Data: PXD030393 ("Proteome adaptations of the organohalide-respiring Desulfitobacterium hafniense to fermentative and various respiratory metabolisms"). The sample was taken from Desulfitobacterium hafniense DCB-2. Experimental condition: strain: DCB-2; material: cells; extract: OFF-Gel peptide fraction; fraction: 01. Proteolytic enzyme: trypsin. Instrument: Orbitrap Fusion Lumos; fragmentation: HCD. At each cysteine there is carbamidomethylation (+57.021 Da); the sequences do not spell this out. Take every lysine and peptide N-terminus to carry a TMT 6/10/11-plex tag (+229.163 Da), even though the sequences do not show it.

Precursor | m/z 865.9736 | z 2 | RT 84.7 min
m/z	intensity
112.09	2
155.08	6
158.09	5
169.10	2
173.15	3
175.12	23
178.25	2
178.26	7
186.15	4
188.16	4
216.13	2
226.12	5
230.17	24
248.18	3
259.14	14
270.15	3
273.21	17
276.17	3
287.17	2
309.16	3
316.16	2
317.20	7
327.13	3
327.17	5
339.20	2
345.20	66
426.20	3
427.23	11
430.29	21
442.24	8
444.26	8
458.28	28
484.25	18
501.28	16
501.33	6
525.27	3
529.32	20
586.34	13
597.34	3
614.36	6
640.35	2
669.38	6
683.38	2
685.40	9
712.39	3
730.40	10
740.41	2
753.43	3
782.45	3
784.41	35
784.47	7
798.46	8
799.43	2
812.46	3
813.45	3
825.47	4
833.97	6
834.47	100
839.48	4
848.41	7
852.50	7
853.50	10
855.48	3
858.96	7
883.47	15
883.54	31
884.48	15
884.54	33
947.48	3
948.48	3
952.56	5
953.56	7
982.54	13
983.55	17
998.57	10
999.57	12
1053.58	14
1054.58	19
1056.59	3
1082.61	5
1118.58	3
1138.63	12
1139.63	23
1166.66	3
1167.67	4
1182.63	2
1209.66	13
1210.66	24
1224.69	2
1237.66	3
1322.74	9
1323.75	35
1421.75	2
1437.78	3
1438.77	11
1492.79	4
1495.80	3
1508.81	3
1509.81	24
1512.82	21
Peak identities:
| m/z | ion |
|---|---|
| 112.09 | imm R-17 |
| 158.09 | y1-17 |
| 175.12 | y1 |
| 226.12 | GPA internal |
| 230.17 | whole tag |
| 259.14 | y2-17 |
| 270.15 | PAT internal |
| 276.17 | y2 |
| 317.20 | a1 |
| 327.17 | GPAT internal |
| 339.20 | AIGP internal |
| 345.20 | b1 |
| 427.23 | y4-17 |
| 430.29 | a2 |
| 444.26 | y4 |
| 458.28 | b2 |
| 484.25 | y5-17 |
| 501.28 | y5 |
| 501.33 | a3 |
| 529.32 | b3 |
| 586.34 | b4 |
| 597.34 | y6-17 |
| 614.36 | y6 |
| 669.38 | b5-64 |
| 685.40 | y7 |
| 784.41 | b6-64 |
| 784.47 | y8 |
| 833.97 | parent-64^2 |
| 848.41 | b6 |
| 883.47 | b7-64 |
| 883.54 | y9 |
| 884.48 | b7-64 13C |
| 884.54 | y9 13C |
| 947.48 | b7 |
| 948.48 | b7 13C |
| 982.54 | b8-64 |
| 998.57 | y10 |
| 1053.58 | b9-64 |
| 1138.63 | y12-64 |
| 1166.66 | b10-64 |
| 1167.67 | b10-64 13C |
| 1209.66 | y13-64 |
| 1322.74 | y14-64 |
| 1437.78 | b13-18 |
Top candidate: DLAGM[Oxidation]DVVAIGPATR (prob. 0.99)
Mods: oxidation on M5
Elemental formula: C71[13C]4H128N19[15N]O24S
Calculated monoisotopic mass: 1729.9236 Da
Matched intensity: 54%
Organism: Desulfitobacterium hafniense
Neutral mass: 1729.933 Da